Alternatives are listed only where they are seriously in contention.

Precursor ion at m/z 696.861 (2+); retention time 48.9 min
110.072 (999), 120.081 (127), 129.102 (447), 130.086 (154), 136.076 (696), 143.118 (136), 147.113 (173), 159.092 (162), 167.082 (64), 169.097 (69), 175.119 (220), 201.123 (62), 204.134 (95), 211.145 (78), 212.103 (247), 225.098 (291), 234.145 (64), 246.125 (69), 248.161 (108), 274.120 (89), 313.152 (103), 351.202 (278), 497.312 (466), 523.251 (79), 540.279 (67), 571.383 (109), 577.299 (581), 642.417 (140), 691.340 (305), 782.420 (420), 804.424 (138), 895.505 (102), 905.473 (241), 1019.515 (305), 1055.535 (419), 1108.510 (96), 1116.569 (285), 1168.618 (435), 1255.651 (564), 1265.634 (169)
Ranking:
1. HSIC[Carbamidomethyl]IPAYLYR [0.95]
PTMs: carbamidomethylation on C4
Calculated mass: 1391.7020 Da
Bonds covered: 6 of 10
Taxon: Schistosoma mansoni
Measured neutral mass: 1391.707 Da
Residues the ladder does not order: I3-C4, P6-L9
Annotation:
110.072 999 imm(H)
120.081 127 ?
129.102 447 ?
130.086 154 ?
136.076 696 imm(Y)
143.118 136 ?
147.113 173 ?
159.092 162 ?
167.082 64 ?
169.097 69 internal PA
175.119 220 y(1)
201.123 62 internal SI
204.134 95 ?
211.145 78 internal IP
212.103 247 ?
225.098 291 b(2)
234.145 64 ?
246.125 69 internal IC[Carbamidomethyl]-CO
248.161 108 ?
274.120 89 internal IC[Carbamidomethyl]
313.152 103 ?
351.202 278 ?
497.312 466 ?
523.251 79 ?
540.279 67 ?
571.383 109 ?
577.299 581 ?
642.417 140 ?
691.340 305 ?
782.420 420 y(6)
804.424 138 ?
895.505 102 y(7)
905.473 241 ?
1019.515 305 ?
1055.535 419 b(9)
1108.510 96 ?
1116.569 285 ?
1168.618 435 y(9)
1255.651 564 y(10)
1265.634 169 ?
Likely co-fragmented peptide: YLPNTLNPEFGK [z=2] - y(1) 147.113, y(2) 204.134, y(3) 351.202, y(5) 577.299, y(6) 691.340, y(7) 804.424, y(8) 905.473, y(9) 1019.515, y(10) 1116.569

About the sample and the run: The biological material was derived from Schistosoma mansoni. The protease used was trypsin.